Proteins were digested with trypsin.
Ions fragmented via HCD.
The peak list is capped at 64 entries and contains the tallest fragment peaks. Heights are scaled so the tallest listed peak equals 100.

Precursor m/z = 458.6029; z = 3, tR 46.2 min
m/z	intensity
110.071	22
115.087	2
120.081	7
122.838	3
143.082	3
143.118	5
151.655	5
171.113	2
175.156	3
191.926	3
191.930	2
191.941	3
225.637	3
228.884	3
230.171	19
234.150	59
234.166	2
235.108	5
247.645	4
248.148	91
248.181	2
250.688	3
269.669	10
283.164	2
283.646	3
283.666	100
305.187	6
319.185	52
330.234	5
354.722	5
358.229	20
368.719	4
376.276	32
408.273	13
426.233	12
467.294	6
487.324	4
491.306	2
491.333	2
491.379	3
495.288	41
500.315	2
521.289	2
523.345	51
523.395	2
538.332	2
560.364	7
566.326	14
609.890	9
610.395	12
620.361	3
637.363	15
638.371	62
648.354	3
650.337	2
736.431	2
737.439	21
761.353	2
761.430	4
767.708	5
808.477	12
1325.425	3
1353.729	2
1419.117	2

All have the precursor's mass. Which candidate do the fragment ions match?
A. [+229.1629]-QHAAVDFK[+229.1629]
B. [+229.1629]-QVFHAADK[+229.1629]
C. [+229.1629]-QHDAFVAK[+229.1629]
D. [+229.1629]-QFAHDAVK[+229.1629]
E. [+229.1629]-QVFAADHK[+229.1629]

It is A, [+229.1629]-QHAAVDFK[+229.1629]. Ion types: b and y; matched: 15 for A, 3 for B, 4 for C, 2 for D and 2 for E.

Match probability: 99%
Peak identities:
- 110.071: Imm-H
- 115.087: int AA-CO
- 120.081: Imm-F
- 143.082: int AA
- 143.118: int AV-CO
- 171.113: int AV
- 230.171: intact tag
- 248.148: b2^2+
- 283.666: b3^2+
- 319.185: b4^2+
- 330.234: a1
- 358.229: b1
- 368.719: b5^2+
- 376.276: y1
- 426.233: b6^2+
- 467.294: a2
- 495.288: b2
- 523.345: y2
- 538.332: a3
- 566.326: b3
- 620.361: y3-H2O
- 637.363: b4
- 638.371: y3
- 736.431: b5
- 737.439: y4
- 808.477: y5